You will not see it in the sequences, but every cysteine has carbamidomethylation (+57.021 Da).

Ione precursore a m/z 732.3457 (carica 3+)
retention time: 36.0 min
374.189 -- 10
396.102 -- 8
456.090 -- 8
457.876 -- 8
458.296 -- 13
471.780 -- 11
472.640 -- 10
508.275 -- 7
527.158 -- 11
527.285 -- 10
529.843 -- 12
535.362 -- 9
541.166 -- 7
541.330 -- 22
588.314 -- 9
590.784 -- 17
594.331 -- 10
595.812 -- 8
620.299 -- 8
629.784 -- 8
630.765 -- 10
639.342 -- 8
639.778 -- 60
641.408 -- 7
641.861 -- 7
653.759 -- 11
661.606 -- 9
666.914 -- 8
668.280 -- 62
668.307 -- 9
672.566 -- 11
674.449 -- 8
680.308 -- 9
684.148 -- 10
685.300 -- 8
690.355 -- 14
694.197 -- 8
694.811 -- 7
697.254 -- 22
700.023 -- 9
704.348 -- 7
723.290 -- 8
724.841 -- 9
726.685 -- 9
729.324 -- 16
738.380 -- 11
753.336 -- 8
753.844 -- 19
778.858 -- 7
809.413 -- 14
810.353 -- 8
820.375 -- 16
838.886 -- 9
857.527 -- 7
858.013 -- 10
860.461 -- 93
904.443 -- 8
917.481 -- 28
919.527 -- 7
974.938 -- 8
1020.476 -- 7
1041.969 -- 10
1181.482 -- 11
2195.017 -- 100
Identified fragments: 374.189 b6++, 458.296 y4, 527.285 b4, 541.166 internal PY(ph)EA, 541.330 y5-H3PO4, 590.784 y10-H3PO4++, 630.765 y10-H2O++, 639.778 y10++, 668.280 y11++, 685.300 b11-NH3++, 690.355 b5, 704.348 y13-H3PO4++, 729.324 b12++, 738.380 y6, 753.336 y13++, 778.858 b13++, 809.413 y7, 820.375 b14-H3PO4++, 860.461 b7, 917.481 b8, 1181.482 y9, 2195.017 precursor
Assignment: LREQYGLGPY(ph)EAVT(ph)PLTK
Confidence: almost certain
Mods: phosphorylation on Y10 and phosphorylation on T14 | Chemical formula: C93H149N23O34P2 | Calculated monoisotopic mass: 2194.0113 Da | Precursor error: +1.8 ppm | Matched intensity: 58% | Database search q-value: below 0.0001 | Protein's organism: Homo sapiens | Measured neutral mass: 2194.015 Da

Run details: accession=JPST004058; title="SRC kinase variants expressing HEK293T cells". Sample origin: Homo sapiens. Recorded for this sample: strain: HEK293T; material: cell lysate; extract: TiO2 phosphopeptide enrichment. enzyme=trypsin.